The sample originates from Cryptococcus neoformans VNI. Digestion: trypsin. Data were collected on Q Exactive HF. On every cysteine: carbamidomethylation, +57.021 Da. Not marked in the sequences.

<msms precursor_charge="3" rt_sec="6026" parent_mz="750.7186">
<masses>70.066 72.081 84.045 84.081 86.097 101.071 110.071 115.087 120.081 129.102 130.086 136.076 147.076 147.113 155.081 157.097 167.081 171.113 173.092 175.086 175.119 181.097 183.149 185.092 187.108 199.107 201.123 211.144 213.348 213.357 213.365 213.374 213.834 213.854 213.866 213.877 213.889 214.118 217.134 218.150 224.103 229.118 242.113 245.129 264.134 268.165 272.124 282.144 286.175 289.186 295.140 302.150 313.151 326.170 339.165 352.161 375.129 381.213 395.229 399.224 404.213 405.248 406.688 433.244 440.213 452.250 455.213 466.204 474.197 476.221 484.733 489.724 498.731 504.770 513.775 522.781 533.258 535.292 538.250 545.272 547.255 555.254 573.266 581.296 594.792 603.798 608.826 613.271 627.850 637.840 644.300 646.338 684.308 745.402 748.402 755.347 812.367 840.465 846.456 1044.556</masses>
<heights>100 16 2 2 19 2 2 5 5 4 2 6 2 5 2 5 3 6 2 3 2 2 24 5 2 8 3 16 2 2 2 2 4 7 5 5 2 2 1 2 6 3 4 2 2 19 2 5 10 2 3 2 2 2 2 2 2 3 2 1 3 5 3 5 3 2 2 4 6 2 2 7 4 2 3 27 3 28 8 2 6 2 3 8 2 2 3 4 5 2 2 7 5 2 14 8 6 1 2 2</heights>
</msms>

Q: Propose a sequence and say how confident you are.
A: DVHNFAAGPSPLPTTVLEDAAK (firm)

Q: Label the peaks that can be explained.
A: 147.11 [y1]; 218.15 [y2]; 289.19 [y3]; 404.21 [y4]; 533.26 [y5]; 646.34 [y6]; 745.40 [y7]; 846.46 [y8]; 1044.56 [y10]; 522.78 [y10++]; 627.85 [y12++]; 748.40 [y15++]; 352.16 [b3]; 466.20 [b4]; 613.27 [b5]; 684.31 [b6]; 755.35 [b7]; 812.37 [b8]; 406.69 [b8++]; 455.21 [b9++]; 498.73 [b10++]; 547.26 [b11++]; 603.80 [b12++]; 129.10 [y1-H2O]; 130.09 [y1-NH3]; 201.12 [y2-NH3]; 513.78 [y10-H2O++]; 489.72 [b10-H2O++]; 538.25 [b11-H2O++]; 594.79 [b12-H2O++]; 187.11 [a2]; 155.08 [internal-GP]; 157.10 [internal-PS-CO]; 167.08 [internal-PS-H2O]; 171.11 [internal-PT-CO]; 181.10 [internal-PT-H2O]; 183.15 [internal-PL-CO]; 185.09 [internal-PS]; 199.11 [internal-PT]; 211.14 [internal-PL]; 224.10 [internal-GPS-H2O]; 242.11 [internal-GPS]; 264.13 [internal-PSP-H2O]; 282.14 [internal-PSP]; 313.15 [internal-AGPS]; 339.17 [internal-GPSP]; 395.23 [internal-PSPL]; 399.22 [internal-PTTV]; 70.07 [imm. P]; 72.08 [imm. V]; 84.05 [imm. E-H2O]; 84.08 [imm. K-NH3]; 86.10 [imm. L/I]; 110.07 [imm. H]; 120.08 [imm. F]

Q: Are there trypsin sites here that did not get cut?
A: Count: 0.

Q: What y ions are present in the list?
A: y1, y2, y3, y4, y5, y6, y7, y8, y10, y12 and y15.